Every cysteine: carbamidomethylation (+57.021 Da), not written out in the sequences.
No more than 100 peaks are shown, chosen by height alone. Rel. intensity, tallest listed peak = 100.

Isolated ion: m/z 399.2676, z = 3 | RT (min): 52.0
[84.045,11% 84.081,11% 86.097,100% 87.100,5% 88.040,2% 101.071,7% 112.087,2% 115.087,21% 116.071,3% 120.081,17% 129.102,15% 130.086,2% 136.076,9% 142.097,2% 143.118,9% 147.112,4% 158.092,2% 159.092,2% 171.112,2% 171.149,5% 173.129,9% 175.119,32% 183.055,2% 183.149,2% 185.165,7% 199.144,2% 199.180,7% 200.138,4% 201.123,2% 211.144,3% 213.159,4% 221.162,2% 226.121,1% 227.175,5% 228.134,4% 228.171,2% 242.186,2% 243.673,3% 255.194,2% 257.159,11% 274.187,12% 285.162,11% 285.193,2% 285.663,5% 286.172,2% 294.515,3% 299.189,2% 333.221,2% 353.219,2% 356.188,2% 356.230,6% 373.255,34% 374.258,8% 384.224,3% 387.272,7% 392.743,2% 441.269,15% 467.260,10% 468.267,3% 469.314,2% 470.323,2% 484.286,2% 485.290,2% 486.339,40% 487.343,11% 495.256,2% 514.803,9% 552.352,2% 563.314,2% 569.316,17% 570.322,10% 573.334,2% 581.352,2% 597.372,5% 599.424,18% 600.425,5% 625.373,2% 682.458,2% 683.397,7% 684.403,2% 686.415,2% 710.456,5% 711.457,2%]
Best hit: LKNLQILVVR, 0.99
Formula: C55H102N16O13 | Bond coverage: 8 of 9 | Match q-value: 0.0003 | Species: Dreissena polymorpha | Observed mass: 1194.781 Da | Order taken from the database: L1-K2
Peak annotations: 175.119 = y1; 274.187 = y2; 373.255 = y3; 486.339 = y4; 243.673 = y4++; 599.424 = y5; 242.186 = b2; 356.230 = b3; 469.314 = b4; 597.372 = b5; 299.189 = b5++; 710.456 = b6; 158.092 = y1-NH3; 257.159 = y2-NH3; 682.458 = a6; 171.149 = internal VV-CO; 185.165 = internal LV-CO; 199.144 = internal VV; 199.180 = internal IL-CO; 200.138 = internal NL-CO; 213.159 = internal LV; 227.175 = internal IL; 228.134 = internal NL; 484.286 = internal KNLQ; 84.045 = Q-NH3 immonium; 84.081 = K-NH3 immonium; 86.097 = L/I immonium; 101.071 = Q immonium; 112.087 = R-NH3 immonium; 87.100 = L/I immonium 13C; 374.258 = y3 13C; 487.343 = y4 13C; 600.425 = y5 13C; 711.457 = b6 13C

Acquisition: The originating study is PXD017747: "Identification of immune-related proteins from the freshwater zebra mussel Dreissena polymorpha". The sample was taken from Dreissena polymorpha. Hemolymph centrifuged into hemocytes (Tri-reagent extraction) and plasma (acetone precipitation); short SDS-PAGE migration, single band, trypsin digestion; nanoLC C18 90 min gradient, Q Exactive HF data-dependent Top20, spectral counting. Digestion was done with trypsin. The peptides were measured on Q Exactive HF.